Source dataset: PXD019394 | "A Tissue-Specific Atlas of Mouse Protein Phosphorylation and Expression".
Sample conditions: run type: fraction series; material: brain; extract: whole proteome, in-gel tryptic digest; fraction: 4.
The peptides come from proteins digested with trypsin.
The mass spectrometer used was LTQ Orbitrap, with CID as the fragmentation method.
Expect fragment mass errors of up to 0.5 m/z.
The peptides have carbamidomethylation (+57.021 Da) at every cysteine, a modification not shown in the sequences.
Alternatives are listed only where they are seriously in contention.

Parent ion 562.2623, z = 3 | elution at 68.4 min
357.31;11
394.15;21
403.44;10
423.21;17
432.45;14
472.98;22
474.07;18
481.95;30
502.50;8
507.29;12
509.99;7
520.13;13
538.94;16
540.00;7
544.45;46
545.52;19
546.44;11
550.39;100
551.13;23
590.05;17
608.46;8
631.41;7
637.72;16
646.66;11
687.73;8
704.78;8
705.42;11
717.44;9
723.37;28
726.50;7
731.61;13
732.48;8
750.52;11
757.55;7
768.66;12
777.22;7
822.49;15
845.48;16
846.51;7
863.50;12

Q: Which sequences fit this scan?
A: EYQVETIVDTLCTN
Estimated probability: 99%

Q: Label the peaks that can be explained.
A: 394.15 = y3, 507.29 = y4, 608.46 = y5, 723.37 = y6, 822.49 = y7, 520.13 = b4, 750.52 = b6, 863.50 = b7, 432.45 = b7^2, 481.95 = b8^2, 590.05 = b10^2, 646.66 = b11^2, 726.50 = b12^2, 777.22 = b13^2, 705.42 = y6-18, 509.99 = y9-18^2, 631.41 = b5-18, 845.48 = b7-18, 472.98 = b8-18^2, 717.44 = b12-18^2, 846.51 = b7-18 13C

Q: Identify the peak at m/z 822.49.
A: For m/z 822.49, the assignment is y7: the last 7 residues (VDTLCTN), charge 1+.

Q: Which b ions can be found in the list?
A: b4, b6, b7, b8, b10, b11, b12 and b13.

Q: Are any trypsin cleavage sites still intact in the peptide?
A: No missed sites.